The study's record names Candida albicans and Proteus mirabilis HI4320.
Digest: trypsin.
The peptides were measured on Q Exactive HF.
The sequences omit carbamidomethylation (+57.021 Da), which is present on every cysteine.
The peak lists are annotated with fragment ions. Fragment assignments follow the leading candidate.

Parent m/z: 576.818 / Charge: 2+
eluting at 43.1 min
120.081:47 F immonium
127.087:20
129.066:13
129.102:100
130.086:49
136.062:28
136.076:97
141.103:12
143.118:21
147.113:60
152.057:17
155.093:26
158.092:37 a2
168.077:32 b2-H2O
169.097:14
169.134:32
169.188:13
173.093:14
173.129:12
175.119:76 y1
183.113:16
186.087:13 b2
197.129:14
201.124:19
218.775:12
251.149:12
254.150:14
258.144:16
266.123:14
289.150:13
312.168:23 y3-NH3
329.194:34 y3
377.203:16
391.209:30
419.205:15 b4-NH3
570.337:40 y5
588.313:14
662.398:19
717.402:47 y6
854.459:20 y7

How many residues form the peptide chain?
Peptide length = 10 residues.

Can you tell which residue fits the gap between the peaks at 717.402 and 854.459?
The gap comes to 137.057. The residue that fits is histidine (H), residue mass 137.059.

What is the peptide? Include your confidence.
QGLHFIQPGR - near certain, 99%

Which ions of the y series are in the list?
y1, y3, y5, y6 and y7.

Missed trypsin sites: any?
Zero.

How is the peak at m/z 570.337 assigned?
Peak at m/z 570.337, assigned y5: the last 5 residues (IQPGR), charge 1+.

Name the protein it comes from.
ATP-binding protein (PMI1372, B4EWK2, Proteus mirabilis), residues 205 to 214.